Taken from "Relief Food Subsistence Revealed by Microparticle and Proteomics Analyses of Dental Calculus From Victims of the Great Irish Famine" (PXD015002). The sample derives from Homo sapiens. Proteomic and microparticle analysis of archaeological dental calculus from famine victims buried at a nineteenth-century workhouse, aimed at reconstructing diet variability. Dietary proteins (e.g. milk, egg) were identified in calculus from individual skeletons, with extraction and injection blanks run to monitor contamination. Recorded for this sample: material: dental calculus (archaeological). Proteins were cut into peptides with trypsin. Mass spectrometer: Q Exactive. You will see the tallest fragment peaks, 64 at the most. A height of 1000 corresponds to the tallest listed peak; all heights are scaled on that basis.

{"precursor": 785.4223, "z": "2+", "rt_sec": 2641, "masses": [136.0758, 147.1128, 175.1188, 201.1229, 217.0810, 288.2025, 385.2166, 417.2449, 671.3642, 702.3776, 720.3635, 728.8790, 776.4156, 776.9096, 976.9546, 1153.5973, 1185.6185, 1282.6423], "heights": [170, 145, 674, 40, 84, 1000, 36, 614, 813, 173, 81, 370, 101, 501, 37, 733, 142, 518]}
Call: LN(deam)RQNQIAVDEIR (confident, 99%)
Modified residues: deamidation on N2; Formula: C65H112N22O23; Monoisotopic mass: 1568.8271 Da; Bond coverage: 7 of 12; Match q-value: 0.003; Observed mass: 1568.830 Da; Residues whose order the peaks leave open: Q4-I7, A8-D10
Fragment ions:
y1: 175.1188
y2: 288.2025
y3: 417.2449
y6: 702.3776
y10: 1185.6185
y11^2: 671.3642
y12^2: 728.8790
b3: 385.2166
b10: 1153.5973
b11: 1282.6423
y12-17^2: 720.3635
a2: 201.1229
prec-18^2: 776.4156
prec-17^2: 776.9096